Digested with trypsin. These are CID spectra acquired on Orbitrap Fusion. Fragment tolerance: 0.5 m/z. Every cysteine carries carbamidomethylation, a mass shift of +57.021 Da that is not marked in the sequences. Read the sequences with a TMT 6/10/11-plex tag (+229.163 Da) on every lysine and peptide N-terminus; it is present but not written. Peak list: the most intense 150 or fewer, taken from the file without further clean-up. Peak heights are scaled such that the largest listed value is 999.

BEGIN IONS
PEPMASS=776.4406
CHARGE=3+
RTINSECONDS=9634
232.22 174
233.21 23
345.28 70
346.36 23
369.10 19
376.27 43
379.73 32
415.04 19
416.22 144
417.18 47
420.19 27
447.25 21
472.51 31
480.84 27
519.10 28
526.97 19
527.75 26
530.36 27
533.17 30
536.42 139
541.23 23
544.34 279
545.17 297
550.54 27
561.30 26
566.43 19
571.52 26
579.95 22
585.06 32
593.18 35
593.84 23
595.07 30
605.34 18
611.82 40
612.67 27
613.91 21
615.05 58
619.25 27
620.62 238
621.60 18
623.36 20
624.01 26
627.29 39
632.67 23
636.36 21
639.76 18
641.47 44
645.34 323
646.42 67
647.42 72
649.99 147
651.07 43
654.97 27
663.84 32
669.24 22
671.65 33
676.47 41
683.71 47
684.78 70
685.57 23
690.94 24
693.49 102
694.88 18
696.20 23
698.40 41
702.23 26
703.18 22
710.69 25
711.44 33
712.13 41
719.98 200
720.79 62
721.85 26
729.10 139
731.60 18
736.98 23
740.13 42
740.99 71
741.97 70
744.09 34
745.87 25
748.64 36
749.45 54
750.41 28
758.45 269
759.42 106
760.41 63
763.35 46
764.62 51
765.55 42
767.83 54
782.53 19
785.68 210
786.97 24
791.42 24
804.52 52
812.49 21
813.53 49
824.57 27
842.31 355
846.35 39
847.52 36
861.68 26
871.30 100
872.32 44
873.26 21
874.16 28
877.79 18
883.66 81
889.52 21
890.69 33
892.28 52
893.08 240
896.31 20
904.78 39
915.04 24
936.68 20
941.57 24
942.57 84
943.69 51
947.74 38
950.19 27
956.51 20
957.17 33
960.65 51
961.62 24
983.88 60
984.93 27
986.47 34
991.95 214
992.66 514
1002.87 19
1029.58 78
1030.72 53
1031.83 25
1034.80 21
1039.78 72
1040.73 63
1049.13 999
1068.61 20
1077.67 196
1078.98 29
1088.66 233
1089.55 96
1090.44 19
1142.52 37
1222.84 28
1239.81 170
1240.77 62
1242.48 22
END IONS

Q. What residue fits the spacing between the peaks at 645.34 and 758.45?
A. The gap comes to 113.11. The residue that fits is leucine or isoleucine (L/I), residue mass 113.08.

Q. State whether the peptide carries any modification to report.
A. Yes, the peptide is modified: oxidation to kynurenine on W1.

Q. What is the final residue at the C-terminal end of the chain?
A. Arginine (R)

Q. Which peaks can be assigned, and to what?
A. 232.22: y2 | 345.28: y3 | 416.22: y4 | 417.18: y4 isotope | 420.19: b1 | 544.34: y5 | 620.62: y12++ | 645.34: y6 | 646.42: y6 isotope | 647.42: b3 | 649.99: b9++ | 693.49: b10++ | 719.98: b11-H2O++ | 729.10: b11++ | 758.45: y7 | 759.42: y7 isotope | 785.68: b12++ | 842.31: b13++ | 883.66: b14-H2O++ | 942.57: y9 | 943.69: y9 isotope | 991.95: b16++ | 1029.58: y10 | 1030.72: y10 isotope | 1088.66: b7 | 1089.55: b7 isotope | 1239.81: y12 | 1240.77: y12 isotope

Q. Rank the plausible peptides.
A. W(kyn)LNQANQPLSALITQALGR (90%)